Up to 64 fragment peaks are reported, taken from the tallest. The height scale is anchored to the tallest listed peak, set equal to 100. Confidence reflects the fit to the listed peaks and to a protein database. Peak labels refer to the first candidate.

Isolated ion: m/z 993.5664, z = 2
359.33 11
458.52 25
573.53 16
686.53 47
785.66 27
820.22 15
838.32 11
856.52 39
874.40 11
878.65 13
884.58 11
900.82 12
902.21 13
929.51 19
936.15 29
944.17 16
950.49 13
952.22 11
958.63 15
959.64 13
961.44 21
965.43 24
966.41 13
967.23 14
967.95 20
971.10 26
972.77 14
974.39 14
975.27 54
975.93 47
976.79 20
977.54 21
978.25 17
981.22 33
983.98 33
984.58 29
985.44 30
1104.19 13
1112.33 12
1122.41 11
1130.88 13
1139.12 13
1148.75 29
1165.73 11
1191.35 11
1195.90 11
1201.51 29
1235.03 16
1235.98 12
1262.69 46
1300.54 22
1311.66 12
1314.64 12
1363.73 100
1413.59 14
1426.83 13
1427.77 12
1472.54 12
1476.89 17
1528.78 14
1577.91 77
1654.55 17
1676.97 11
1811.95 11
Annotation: 359.33 (y3), 458.52 (y4), 573.53 (y5), 686.53 (y6), 785.66 (y7), 856.52 (y8), 1148.75 (y10), 1262.69 (y11), 1363.73 (y12), 1476.89 (y13), 1577.91 (y14), 1676.97 (y15), 944.17 (y17^2), 1201.51 (b11), 1528.78 (b14), 1811.95 (b17)
Top candidate: VPLVTLTNYEAVLDVALR
P(correct): 99%
Monoisotopic mass: 1985.1197 Da | Mass error: -0.7 ppm | Share of listed intensity explained: 38% | Bond coverage: 14 of 17 | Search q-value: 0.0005 | Protein: Orotate phosphoribosyltransferase (pyrE, Q8A1D5) | Taxon: Bacteroides thetaiotaomicron | Order taken from the database: P2-L3, Y9-E10, A16-L17

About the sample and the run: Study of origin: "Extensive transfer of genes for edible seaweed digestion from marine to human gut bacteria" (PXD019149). The sample analysed here came from Bacteroides thetaiotaomicron. Proteolysis: trypsin. Mass spectrometer LTQ Orbitrap Classic, fragmentation CID. Low-resolution MS/MS; allow 0.5 m/z on fragment masses.